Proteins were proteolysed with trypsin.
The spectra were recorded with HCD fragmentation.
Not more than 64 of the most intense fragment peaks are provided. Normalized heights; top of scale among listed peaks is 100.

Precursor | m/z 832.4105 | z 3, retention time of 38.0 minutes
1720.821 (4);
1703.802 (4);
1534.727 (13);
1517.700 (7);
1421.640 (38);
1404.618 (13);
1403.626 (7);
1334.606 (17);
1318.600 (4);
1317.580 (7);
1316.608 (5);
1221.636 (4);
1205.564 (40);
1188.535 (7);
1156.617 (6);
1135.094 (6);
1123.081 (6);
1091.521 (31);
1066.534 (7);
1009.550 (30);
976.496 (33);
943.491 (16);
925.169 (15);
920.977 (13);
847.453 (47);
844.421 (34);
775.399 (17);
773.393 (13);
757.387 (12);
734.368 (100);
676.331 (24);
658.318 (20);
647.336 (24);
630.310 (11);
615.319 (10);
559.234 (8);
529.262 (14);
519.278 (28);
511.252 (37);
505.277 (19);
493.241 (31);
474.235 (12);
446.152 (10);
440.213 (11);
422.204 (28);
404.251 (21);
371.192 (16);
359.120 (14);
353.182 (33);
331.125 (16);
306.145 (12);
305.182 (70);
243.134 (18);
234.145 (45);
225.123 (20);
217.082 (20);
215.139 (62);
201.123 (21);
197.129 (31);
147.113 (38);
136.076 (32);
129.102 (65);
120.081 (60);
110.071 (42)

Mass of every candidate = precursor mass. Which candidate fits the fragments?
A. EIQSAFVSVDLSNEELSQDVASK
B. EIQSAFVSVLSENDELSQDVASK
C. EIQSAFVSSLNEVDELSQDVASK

B

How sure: 0.99
Annotated peaks:
y7: 734.368
y3: 305.182
y1-H2O: 129.102
a2: 215.139
immonium F: 120.081
y8: 847.453
y2: 234.145
y11: 1205.564
y13: 1421.640
y1: 147.113
b5-H2O: 511.252
b8-H2O: 844.421
y9: 976.496
b3-H2O: 353.182
y10: 1091.521
y5: 519.278
b6: 676.331
y6: 647.336
LS internal: 201.123
y4: 404.251
SE internal: 217.082
b2-H2O: 225.123
b6-H2O: 658.318
b2: 243.134
b7: 775.399
y12: 1334.606
SEN internal: 331.125
b3: 371.192
b9-H2O: 943.491
b5: 529.262
END internal: 359.120
y13-NH3: 1404.618
y14: 1534.727
SAF internal: 306.145
b7-H2O: 757.387
b4-H2O: 440.213
y6-NH3: 630.310
SEND internal: 446.152
y11-NH3: 1188.535
y14-NH3: 1517.700
y12-NH3: 1317.580
y13-H2O: 1403.626
y12-H2O: 1316.608
y16-NH3: 1703.802
y16: 1720.821